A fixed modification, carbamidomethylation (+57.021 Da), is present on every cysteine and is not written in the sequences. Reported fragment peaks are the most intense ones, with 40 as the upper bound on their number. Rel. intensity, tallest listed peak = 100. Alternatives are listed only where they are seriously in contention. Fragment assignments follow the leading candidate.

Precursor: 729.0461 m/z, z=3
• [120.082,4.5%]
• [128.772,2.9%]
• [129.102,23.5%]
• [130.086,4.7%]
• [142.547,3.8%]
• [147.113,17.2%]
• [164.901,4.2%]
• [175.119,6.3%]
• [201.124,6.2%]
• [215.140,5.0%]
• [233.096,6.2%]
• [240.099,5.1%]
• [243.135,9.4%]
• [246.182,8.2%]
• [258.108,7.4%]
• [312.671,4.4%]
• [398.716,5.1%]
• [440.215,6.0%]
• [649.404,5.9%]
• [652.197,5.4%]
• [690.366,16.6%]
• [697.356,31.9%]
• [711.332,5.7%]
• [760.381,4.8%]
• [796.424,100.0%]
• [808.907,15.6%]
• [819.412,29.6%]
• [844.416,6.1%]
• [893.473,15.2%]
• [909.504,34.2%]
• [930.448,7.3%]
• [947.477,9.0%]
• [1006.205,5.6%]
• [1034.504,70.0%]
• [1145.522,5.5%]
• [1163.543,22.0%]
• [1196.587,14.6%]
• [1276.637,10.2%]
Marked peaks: 147.113 -> y1; 246.182 -> y2; 690.366 -> y6; 819.412 -> y7; 947.477 -> y8; 1034.504 -> y9; 1163.543 -> y10; 1276.637 -> y11; 697.356 -> b6; 796.424 -> b7; 398.716 -> b7 2+; 909.504 -> b8; 129.102 -> y1-H2O; 130.086 -> y1-NH3; 930.448 -> y8-NH3; 1145.522 -> y10-H2O; 201.124 -> a2; 215.140 -> int. TL; 240.099 -> int. QE-H2O; 243.135 -> int. LE; 258.108 -> int. QE; 440.215 -> int. PENV
Hits: {"DLKPENVLLESQEDDTLVK": "99%"}
Formula: C94H157N23O36; Precursor mass error: +0.1 ppm; Intensity explained: 80%; Backbone bonds with an ion: 10 of 18; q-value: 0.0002; From protein: Ovarian-specific serine/threonine-protein kinase Lok-like (LOC113498960, A0A7E5W466); Observed mass: 2184.116 Da; Stretches of unproven order: D1-N6, D14-L17

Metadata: Species listed for the study: Spodoptera frugiperda and Trichoplusia ni. The sample: strain: High Five; material: cells; extract: tryptic peptides, high pH reversed-phase prefractionated; method: MaxQuant Andromeda peak list, HCD FTMS. The digest was prepared with trypsin. Processing: isotope clusters collapsed and converted to charge 1; other peaks left as measured.